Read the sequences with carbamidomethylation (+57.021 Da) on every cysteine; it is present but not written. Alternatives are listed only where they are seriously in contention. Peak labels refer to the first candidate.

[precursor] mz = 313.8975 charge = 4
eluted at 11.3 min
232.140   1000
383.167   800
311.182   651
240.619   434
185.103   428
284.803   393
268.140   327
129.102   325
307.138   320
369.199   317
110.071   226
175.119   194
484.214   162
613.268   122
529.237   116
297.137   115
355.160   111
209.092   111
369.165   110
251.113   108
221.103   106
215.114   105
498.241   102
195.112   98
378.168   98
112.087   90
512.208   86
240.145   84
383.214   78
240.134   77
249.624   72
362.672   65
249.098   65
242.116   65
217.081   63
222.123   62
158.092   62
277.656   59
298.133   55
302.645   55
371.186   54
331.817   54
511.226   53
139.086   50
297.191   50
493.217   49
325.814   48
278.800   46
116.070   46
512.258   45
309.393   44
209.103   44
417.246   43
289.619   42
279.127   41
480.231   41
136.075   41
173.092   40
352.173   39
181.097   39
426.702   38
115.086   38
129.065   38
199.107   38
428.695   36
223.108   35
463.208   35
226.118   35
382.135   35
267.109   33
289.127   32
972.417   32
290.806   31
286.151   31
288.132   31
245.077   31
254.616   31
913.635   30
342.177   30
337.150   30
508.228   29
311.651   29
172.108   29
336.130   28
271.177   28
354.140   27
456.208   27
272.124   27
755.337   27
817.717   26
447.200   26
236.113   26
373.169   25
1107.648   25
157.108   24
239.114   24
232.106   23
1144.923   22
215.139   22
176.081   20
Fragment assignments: y1+ (175.12) | y2+ (232.14) | y3+ (369.20) | y3++ (185.10) | y4+ (498.24) | y4++ (249.62) | y5+ (613.27) | y5++ (307.14) | y6++ (371.19) | y7+++ (290.81) | y8++ (493.22) | b2+ (268.14) | b3+ (383.17) | b4+ (512.21) | b6+ (755.34) | b6++ (378.17) | y1-H2O+ (157.11) | y1-NH3+ (158.09) | y2-NH3+ (215.11) | y3-NH3+ (352.17) | y4-H2O+ (480.23) | y4-H2O++ (240.62) | y5-H2O++ (298.13) | y6-NH3++ (362.67) | y7-H2O++ (426.70) | y8-H2O++ (484.21) | b2-NH3+ (251.11) | b5-H2O++ (311.65) | b6-H2O++ (369.17) | a2+ (240.15) | precursor-H2O++++ (309.39) | internal DE-CO (217.08) | internal EH-CO (239.11) | internal DE (245.08) | internal EH-H2O (249.10) | internal EH (267.11) | internal DEK-H2O (355.16) | internal DEK (373.17) | internal DEH (382.14) | imm(H) (110.07) | imm(R-NH3) (112.09)
Best candidate: [-17.0265]-QRDEKDEHGR (99%)
Formula: C49H77N19O20
Explained intensity: 61%
Source protein: Heterogeneous nuclear ribonucleoprotein U-like protein 2 (HNRNPUL2, Q1KMD3)
Residues: 203-212
Taxon: Homo sapiens
Measured neutral mass: 1251.561 Da

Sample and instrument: Sample: Homo sapiens. Recorded for this sample: clinical group: histologically normal; time: adult; material: CD8+ T cells; extract: SDS-PAGE gel protein fractionation; method: gel fractionation, LTQ Orbitrap Elite; fraction: 08. Proteins were subjected to digestion with trypsin. Spectra were acquired by HCD fragmentation.